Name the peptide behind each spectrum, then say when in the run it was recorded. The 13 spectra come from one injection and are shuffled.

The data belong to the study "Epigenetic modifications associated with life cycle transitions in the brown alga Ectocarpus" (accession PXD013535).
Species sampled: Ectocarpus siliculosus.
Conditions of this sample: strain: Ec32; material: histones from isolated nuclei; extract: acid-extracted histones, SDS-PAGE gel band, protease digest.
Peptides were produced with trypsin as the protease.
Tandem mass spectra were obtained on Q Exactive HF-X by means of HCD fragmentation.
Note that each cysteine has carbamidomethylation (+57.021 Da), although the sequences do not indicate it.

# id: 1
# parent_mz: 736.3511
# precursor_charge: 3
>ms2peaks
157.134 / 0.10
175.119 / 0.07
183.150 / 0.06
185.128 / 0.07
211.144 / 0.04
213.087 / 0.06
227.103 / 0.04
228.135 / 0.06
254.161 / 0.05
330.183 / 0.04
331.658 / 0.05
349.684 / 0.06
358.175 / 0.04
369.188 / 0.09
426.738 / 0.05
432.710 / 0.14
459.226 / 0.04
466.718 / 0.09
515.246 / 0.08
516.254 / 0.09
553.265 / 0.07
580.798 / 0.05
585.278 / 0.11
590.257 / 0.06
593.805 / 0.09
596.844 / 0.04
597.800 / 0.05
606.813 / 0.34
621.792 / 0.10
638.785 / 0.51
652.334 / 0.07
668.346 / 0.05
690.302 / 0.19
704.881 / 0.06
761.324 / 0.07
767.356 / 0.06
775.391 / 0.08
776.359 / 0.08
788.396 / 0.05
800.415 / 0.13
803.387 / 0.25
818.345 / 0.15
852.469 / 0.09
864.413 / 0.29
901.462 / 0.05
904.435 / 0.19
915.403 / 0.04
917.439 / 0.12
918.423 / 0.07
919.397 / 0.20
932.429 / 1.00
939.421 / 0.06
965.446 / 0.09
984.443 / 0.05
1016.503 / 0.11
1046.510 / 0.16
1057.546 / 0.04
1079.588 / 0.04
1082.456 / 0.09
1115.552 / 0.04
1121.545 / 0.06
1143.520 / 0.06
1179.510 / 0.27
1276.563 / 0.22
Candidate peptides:
  IAYGGAQDYFGVTPDVTTM(ox)GK [confident]
Matched peaks: 157.134 a2+, 185.128 b2+, 330.183 b3-H2O+, 432.710 y8++, 553.265 y5+, 652.334 y6+, 767.356 y7+, 776.359 b8+, 800.415 y8-CH4SO+, 864.413 y8+, 901.462 y9-CH4SO+, 939.421 b9+, 1046.510 y10-H2O+, 1057.546 y11-CH4SO+, 1121.545 y11+, 1143.520 b11+
Eluted at 70.4 min

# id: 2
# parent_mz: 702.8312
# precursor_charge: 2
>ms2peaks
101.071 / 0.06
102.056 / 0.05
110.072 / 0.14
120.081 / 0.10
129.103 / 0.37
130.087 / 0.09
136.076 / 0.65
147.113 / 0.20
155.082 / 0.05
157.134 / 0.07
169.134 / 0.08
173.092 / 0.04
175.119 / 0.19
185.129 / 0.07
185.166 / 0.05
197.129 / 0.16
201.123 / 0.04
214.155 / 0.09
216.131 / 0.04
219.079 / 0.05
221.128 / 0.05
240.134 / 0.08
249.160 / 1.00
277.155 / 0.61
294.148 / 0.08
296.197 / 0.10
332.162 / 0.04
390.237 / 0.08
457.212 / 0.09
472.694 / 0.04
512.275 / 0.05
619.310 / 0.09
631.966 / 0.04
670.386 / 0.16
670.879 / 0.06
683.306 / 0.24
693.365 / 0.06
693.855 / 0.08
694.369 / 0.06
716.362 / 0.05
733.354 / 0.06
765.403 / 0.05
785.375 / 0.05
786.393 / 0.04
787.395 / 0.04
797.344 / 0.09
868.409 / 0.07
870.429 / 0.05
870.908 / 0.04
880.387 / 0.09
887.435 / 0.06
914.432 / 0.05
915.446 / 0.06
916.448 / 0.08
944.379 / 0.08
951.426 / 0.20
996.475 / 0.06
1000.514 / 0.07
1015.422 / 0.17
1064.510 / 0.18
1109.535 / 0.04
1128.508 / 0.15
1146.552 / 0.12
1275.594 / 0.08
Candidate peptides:
  YIIAM(ox)NPEYM(ox)K [confident]
Matched peaks: 102.056 immonium E, 129.103 y1-H2O+, 130.087 y1-NH3+, 136.076 immonium Y, 147.113 y1+, 157.134 internal IA-CO, 185.129 internal IA, 219.079 internal AM(ox), 249.160 a2+, 277.155 b2+, 294.148 y2+, 332.162 internal IAM(ox), 390.237 b3+, 457.212 y3+, 472.694 y7++, 619.310 y5-CH4SO+, 683.306 y5+, 733.354 y6-CH4SO+, 797.344 y6+, 880.387 y7-CH4SO+, 944.379 y7+, 951.426 y8-CH4SO+, 1015.422 y8+, 1064.510 y9-CH4SO+, 1128.508 y9+
Eluted at 45.3 min

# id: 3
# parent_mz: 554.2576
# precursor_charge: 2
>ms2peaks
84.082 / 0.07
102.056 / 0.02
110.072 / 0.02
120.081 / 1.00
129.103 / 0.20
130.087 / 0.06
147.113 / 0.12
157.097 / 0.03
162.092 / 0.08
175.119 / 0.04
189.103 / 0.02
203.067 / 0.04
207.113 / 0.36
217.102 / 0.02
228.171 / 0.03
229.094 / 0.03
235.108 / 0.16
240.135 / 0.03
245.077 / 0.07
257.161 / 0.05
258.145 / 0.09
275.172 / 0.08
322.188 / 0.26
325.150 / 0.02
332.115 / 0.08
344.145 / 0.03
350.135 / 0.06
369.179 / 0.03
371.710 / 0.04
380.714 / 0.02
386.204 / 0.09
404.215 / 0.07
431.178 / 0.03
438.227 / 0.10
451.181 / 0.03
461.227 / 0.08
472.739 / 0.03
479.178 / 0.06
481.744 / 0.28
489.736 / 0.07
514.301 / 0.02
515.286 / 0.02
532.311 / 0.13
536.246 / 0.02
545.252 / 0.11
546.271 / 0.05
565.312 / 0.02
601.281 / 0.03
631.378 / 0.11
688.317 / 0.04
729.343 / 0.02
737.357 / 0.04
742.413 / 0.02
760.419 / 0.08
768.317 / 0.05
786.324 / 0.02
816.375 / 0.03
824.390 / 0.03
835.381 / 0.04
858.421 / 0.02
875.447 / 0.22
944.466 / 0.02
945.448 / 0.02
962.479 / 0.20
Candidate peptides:
  EGPSGDKDFR [confident]
Matched peaks: 84.082 immonium K-NH3, 102.056 a1+, 120.081 immonium F, 175.119 y1+, 322.188 y2+, 369.179 y6++, 461.227 y8++, 489.736 y9++, 545.252 precursor-H2O++, 565.312 y4+, 737.357 y6+, 768.317 b8-H2O+, 786.324 b8+, 824.390 y7+
Eluted at 21.4 min

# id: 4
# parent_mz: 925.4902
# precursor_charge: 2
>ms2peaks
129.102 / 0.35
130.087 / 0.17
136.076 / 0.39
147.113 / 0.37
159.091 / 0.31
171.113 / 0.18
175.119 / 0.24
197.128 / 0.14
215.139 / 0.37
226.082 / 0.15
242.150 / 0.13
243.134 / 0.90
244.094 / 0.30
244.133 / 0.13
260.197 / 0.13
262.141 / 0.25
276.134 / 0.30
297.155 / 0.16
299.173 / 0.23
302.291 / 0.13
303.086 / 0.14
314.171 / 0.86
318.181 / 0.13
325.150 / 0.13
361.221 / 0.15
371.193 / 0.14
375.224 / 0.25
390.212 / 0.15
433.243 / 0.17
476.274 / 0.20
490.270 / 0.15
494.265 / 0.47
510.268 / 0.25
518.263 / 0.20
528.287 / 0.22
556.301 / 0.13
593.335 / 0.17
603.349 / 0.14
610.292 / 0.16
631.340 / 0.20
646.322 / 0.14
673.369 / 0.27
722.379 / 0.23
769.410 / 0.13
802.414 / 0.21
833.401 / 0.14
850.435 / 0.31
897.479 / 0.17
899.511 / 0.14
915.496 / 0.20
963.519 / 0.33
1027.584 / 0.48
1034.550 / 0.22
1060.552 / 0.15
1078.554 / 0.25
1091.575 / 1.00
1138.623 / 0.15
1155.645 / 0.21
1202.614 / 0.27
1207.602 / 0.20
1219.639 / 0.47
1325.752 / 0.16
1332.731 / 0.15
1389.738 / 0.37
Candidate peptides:
  LEAFGLQGAIQEVSM(ox)IK [confident]
Matched peaks: 129.102 y1-H2O+, 130.087 y1-NH3+, 147.113 y1+, 171.113 internal GL, 215.139 a2+, 242.150 internal LQ, 243.134 b2+, 260.197 y2+, 276.134 internal AFG, 299.173 internal GLQ, 314.171 b3+, 318.181 internal FGL, 371.193 internal IQE, 390.212 y3-NH3+, 490.270 a5+, 494.265 y4+, 518.263 b5+, 593.335 y5+, 603.349 a6+, 631.340 b6+, 722.379 y6+, 833.401 y7-NH3+, 850.435 y7+, 963.519 y8+, 1027.584 y10-CH4SO+, 1034.550 y9+, 1091.575 y10+, 1155.645 y11-CH4SO+, 1202.614 y11-NH3+, 1219.639 y11+, 1325.752 y13-CH4SO+, 1332.731 y12+, 1389.738 y13+
Eluted at 86.8 min

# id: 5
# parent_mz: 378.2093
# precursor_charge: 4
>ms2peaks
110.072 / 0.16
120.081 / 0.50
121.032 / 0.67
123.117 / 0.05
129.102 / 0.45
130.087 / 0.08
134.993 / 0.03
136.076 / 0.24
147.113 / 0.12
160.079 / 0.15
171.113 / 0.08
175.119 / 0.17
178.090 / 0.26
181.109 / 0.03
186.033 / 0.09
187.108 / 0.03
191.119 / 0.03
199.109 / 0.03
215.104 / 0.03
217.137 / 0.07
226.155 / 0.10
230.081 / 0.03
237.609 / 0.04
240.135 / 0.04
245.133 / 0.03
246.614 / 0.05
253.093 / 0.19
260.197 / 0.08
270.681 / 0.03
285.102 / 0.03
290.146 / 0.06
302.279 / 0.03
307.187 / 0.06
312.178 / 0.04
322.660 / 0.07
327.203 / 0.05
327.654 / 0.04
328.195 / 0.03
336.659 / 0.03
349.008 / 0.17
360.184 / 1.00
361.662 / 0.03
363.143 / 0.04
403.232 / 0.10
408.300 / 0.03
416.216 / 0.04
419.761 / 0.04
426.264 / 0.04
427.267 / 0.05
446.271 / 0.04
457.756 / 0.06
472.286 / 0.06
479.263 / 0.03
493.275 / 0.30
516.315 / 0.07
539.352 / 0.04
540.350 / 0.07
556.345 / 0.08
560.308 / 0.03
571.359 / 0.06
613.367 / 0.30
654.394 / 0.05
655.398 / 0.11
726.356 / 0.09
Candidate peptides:
  HDQKYPKPLIDR [confident]
Matched peaks: 110.072 immonium H, 136.076 immonium Y, 175.119 y1+, 246.614 b4-NH3++, 253.093 b2+, 290.146 y2+, 307.187 y5++, 327.654 b5-H2O++, 336.659 b5++, 363.143 b3-H2O+, 403.232 y3+, 419.761 y7++, 516.315 y4+, 613.367 y5+
Eluted at 26.7 min

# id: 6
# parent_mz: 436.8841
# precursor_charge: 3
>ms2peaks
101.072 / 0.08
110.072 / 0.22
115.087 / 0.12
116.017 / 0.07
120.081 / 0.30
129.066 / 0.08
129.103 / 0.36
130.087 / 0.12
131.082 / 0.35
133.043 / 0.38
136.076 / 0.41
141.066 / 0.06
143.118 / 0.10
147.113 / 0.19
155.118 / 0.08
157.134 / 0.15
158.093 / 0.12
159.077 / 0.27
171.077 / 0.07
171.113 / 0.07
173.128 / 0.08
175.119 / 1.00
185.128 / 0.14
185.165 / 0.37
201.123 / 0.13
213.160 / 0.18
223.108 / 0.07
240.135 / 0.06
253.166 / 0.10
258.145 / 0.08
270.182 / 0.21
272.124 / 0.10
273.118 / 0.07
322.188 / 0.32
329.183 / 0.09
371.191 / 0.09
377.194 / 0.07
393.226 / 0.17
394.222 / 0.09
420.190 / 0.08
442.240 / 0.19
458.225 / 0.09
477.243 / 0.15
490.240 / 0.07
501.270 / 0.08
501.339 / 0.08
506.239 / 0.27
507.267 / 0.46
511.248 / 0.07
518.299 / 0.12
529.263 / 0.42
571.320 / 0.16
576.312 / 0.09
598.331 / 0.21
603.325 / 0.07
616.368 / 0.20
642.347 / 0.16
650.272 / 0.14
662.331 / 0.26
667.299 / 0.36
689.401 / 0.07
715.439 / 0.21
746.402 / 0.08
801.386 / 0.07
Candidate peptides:
  KEAEALCNAFR [confident]
Matched peaks: 120.081 immonium F, 133.043 immonium C(cam), 158.093 y1-NH3+, 175.119 y1+, 240.135 b2-H2O+, 258.145 b2+, 272.124 internal AEA, 322.188 y2+, 329.183 b3+, 393.226 y3+, 458.225 b4+, 490.240 y4-NH3+, 501.270 a5+, 507.267 y4+, 511.248 b5-H2O+, 529.263 b5+, 642.347 b6+, 650.272 y5-NH3+, 667.299 y5+
Eluted at 35.5 min

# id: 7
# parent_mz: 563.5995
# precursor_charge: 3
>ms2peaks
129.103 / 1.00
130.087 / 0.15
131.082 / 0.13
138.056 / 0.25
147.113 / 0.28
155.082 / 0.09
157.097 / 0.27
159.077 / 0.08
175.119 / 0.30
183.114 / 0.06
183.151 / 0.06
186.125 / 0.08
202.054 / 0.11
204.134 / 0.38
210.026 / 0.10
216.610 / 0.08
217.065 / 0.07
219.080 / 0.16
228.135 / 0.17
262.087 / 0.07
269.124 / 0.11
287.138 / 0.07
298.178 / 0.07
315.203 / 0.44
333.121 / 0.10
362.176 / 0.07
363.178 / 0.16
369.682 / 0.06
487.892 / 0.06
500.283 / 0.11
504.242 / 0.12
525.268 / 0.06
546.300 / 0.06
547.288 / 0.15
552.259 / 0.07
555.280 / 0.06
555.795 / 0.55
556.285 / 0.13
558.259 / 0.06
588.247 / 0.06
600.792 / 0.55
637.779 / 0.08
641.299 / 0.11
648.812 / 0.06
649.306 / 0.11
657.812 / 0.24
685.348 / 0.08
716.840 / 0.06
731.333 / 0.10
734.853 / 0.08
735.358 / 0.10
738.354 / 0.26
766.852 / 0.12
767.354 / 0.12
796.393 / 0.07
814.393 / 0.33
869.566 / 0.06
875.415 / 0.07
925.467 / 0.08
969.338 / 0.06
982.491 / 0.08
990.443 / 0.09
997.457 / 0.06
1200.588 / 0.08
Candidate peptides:
  GVAM(ox)NPIDHPHGGGEGK [confident]
Matched peaks: 129.103 a2+, 130.087 y1-NH3+, 147.113 y1+, 157.097 b2+, 186.125 y2-H2O+, 204.134 y2+, 219.080 internal AM(ox), 228.135 b3+, 262.087 internal M(ox)N, 333.121 internal AM(ox)N, 369.682 y8++, 487.892 y14+++, 504.242 y6+, 600.792 y12++, 641.299 y7+, 648.812 y13-H2O++, 649.306 y13-NH3++, 657.812 y13++, 731.333 y14++, 734.853 y15-CH4SO++, 735.358 y15-CH4SO++ iso1, 738.354 y8+, 766.852 y15++, 767.354 y15++ iso1, 875.415 y9+, 990.443 y10+, 1200.588 y12+
Eluted at 22.7 min

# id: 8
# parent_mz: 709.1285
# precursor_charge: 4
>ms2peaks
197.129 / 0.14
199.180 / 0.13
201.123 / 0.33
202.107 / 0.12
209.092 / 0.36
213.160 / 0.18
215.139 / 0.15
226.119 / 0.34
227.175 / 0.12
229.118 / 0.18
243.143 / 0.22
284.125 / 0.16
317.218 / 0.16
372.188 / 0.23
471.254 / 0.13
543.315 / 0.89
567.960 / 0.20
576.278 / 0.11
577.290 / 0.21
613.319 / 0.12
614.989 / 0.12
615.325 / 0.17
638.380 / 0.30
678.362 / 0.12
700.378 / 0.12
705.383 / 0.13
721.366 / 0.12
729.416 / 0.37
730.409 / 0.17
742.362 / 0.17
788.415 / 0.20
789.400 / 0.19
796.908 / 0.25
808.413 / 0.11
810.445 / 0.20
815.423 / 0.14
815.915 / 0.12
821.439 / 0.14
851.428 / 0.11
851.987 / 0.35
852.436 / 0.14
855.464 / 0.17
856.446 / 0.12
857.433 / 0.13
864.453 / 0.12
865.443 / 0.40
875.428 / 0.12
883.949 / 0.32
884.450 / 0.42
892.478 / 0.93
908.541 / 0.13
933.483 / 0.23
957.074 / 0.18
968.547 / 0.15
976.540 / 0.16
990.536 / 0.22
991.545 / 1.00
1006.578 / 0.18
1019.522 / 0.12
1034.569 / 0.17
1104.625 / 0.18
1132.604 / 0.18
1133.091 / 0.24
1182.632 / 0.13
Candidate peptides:
  NKEVVGDLLVHEVCHIVYSVPEGLK [confident]
Matched peaks: 197.129 internal VP, 199.180 internal LL-CO, 201.123 internal EV-CO, 213.160 internal LV, 226.119 b2-NH3+, 227.175 internal LL, 229.118 internal EV, 243.143 b2+, 284.125 internal PEG, 317.218 y3+, 372.188 b3+, 471.254 b4+, 543.315 y5+, 577.290 b15+++, 614.989 b16+++, 615.325 b16+++ iso1, 729.416 y7+, 742.362 b7+, 788.415 y21+++, 796.908 b14++, 815.423 y14++, 821.439 y22+++, 855.464 b8+, 856.446 b15-H2O++, 864.453 y23+++, 865.443 b15++, 875.428 y15-NH3++, 883.949 y15++, 884.450 y15++ iso1, 892.478 y8+, 933.483 y16++, 968.547 b9+, 991.545 y9+, 1104.625 y10+, 1132.604 y20++
Eluted at 79.8 min

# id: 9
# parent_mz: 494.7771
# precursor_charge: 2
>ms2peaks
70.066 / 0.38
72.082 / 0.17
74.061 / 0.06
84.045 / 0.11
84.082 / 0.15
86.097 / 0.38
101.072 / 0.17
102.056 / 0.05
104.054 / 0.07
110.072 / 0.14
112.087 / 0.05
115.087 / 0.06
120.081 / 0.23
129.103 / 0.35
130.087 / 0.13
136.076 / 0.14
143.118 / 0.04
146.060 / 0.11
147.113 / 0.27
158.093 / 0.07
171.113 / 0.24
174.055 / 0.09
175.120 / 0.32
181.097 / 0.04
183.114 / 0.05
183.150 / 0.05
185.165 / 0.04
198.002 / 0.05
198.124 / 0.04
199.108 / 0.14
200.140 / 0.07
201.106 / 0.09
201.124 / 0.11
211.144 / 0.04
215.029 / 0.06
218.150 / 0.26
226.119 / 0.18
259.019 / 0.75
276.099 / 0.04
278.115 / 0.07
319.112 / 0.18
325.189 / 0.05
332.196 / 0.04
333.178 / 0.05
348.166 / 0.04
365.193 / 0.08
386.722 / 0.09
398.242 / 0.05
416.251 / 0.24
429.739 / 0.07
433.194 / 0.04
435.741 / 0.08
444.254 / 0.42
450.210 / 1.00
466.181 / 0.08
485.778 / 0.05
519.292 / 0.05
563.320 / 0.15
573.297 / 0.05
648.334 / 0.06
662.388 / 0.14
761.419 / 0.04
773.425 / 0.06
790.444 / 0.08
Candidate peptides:
  TPQVFPTAK [confident]
Matched peaks: 70.066 immonium P, 72.082 immonium V, 74.061 a1+, 84.045 immonium Q-NH3, 84.082 immonium K-NH3, 101.072 immonium Q, 120.081 immonium F, 129.103 y1-H2O+, 130.087 y1-NH3+, 147.113 y1+, 171.113 a2+, 181.097 b2-H2O+, 199.108 b2+, 200.140 y2-H2O+, 201.124 y2-NH3+, 218.150 y2+, 325.189 internal PQV, 386.722 y7-H2O++, 398.242 y4-H2O+, 416.251 y4+, 435.741 y8-NH3++, 444.254 y8++, 563.320 y5+, 662.388 y6+, 773.425 y7-NH3+, 790.444 y7+
Eluted at 40.2 min

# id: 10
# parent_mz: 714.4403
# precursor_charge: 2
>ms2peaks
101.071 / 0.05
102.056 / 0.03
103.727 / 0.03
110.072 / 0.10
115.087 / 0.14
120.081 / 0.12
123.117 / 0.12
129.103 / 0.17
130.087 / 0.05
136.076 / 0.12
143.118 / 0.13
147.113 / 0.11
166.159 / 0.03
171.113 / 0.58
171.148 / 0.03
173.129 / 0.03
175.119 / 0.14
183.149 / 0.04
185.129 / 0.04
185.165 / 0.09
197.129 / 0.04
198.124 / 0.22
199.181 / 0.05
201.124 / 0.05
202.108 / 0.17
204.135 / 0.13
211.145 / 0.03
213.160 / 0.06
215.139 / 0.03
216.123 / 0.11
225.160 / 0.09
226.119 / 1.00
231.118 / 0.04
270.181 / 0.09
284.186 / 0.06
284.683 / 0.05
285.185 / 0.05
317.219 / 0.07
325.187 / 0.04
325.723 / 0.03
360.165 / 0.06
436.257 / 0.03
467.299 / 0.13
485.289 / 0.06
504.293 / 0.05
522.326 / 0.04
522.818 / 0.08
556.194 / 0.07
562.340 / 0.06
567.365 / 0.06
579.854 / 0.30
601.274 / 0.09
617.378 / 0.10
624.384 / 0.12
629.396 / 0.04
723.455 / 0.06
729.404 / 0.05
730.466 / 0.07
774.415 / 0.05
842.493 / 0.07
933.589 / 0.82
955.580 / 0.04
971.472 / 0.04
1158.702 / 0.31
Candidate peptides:
  VAVPQPLVGHIIGK [confident]
Matched peaks: 101.071 immonium Q, 110.072 immonium H, 129.103 y1-H2O+, 130.087 y1-NH3+, 143.118 a2+, 147.113 y1+, 171.113 b2+, 183.149 internal PL-CO, 185.165 internal LV-CO, 197.129 internal VP, 198.124 internal PQ-CO, 204.135 y2+, 211.145 internal PL, 213.160 internal LV, 226.119 internal PQ, 270.181 b3+, 317.219 y3+, 325.187 internal VPQ, 436.257 internal PQPL, 467.299 y9++, 504.293 internal PLVGH, 522.818 y10-NH3++, 567.365 y5+, 579.854 y11++, 617.378 internal PLVGHI, 624.384 y6+, 723.455 y7+, 933.589 y9+, 1158.702 y11+
Eluted at 58.8 min

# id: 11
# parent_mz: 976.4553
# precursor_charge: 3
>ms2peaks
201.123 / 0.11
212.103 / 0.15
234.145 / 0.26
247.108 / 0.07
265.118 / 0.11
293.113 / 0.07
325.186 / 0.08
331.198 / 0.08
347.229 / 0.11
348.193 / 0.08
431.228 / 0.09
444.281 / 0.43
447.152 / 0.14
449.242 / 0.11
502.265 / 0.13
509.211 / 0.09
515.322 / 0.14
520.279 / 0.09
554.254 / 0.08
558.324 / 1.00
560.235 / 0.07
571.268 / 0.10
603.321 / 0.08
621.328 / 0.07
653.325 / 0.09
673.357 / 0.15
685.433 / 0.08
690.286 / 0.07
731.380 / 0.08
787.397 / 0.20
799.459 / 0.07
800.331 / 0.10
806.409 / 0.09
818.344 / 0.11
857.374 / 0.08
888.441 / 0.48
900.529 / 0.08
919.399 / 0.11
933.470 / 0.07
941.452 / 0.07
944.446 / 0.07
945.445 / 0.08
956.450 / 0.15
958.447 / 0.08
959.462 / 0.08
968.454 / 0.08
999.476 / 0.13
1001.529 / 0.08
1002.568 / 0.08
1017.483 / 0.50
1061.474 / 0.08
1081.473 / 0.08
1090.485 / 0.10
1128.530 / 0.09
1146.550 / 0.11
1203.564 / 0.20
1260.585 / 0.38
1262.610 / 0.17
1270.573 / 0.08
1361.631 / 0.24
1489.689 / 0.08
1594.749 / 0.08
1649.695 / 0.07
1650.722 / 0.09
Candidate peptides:
  ALYTATQGPGWYEQTGWETNDPNLSK [confident]
Matched peaks: 201.123 internal LS, 212.103 internal PN, 234.145 y2+, 247.108 internal YT-H2O, 265.118 internal YT, 293.113 internal YE, 325.186 internal PNL, 347.229 y3+, 348.193 b3+, 431.228 b4-H2O+, 449.242 b4+, 502.265 b5-H2O+, 520.279 b5+, 558.324 y5+, 603.321 b6-H2O+, 621.328 b6+, 673.357 y6+, 731.380 b7-H2O+, 787.397 y7+, 806.409 b8+, 888.441 y8+, 999.476 y9-H2O+, 1017.483 y9+, 1061.474 y18++, 1081.473 y19-NH3++, 1146.550 b11+, 1203.564 y10+, 1260.585 y11+, 1361.631 y12+, 1489.689 y13+, 1650.722 b15-NH3+
Eluted at 75.4 min

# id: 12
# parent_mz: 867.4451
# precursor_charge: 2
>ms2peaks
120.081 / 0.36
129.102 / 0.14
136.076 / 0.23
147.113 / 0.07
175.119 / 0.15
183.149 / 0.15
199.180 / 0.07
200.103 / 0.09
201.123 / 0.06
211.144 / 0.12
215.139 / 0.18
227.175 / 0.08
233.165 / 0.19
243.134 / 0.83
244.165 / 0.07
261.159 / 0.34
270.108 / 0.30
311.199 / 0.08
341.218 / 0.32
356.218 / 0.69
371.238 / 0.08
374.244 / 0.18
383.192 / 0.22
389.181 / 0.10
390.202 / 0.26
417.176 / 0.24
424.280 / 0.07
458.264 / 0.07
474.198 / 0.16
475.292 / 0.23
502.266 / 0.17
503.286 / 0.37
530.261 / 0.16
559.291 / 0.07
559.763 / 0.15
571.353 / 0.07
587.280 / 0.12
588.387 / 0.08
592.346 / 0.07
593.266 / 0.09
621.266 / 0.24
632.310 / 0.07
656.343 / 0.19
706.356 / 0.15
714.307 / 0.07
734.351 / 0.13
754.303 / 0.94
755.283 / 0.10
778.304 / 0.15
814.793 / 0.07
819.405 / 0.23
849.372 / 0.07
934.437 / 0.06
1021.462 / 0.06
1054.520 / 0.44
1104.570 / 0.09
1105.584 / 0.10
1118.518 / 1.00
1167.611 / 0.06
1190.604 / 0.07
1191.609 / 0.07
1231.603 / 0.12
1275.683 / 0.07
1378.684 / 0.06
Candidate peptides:
  LELFLPSDYPM(ox)APPK [confident]
Matched peaks: 120.081 immonium F, 129.102 y1-H2O+, 136.076 immonium Y, 147.113 y1+, 183.149 internal LP-CO, 211.144 internal LP, 215.139 a2+, 233.165 internal LF-CO, 243.134 b2+, 244.165 y2+, 261.159 internal LF, 341.218 y3+, 356.218 b3+, 374.244 internal LFL, 390.202 internal ELF, 475.292 a4+, 503.286 b4+, 559.291 y5+, 559.763 y10++, 592.346 y6-CH4SO+, 656.343 y6+, 819.405 y7+, 934.437 y8+, 1021.462 y9+, 1054.520 y10-CH4SO+, 1118.518 y10+, 1167.611 y11-CH4SO+, 1231.603 y11+
Eluted at 78.6 min

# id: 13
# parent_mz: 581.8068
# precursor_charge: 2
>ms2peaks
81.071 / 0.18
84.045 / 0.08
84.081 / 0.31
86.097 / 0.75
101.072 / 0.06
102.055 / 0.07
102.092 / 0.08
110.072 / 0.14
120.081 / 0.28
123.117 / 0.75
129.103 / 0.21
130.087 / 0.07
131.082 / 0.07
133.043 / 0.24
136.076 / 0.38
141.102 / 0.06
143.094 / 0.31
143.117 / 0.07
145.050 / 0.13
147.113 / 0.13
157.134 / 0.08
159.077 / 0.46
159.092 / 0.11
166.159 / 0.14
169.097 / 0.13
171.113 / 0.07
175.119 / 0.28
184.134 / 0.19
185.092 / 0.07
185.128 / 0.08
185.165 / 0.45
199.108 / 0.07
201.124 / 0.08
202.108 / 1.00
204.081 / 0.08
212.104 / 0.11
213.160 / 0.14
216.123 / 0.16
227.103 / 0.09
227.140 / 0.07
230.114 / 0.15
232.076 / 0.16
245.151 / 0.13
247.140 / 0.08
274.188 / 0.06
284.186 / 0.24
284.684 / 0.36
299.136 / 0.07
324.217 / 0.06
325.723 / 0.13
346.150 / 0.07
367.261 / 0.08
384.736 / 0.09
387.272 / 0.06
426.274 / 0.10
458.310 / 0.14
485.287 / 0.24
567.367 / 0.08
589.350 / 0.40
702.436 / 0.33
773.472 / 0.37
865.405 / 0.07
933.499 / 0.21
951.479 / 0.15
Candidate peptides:
  TGACAIMALVR [confident]
Matched peaks: 86.097 immonium L/I, 131.082 a2+, 133.043 immonium C(cam), 159.077 b2+, 175.119 y1+, 212.104 b3-H2O+, 230.114 b3+, 274.188 y2+, 387.272 y3+, 458.310 y4+, 589.350 y5+, 702.436 y6+, 773.472 y7+, 933.499 y8+
Eluted at 64.6 min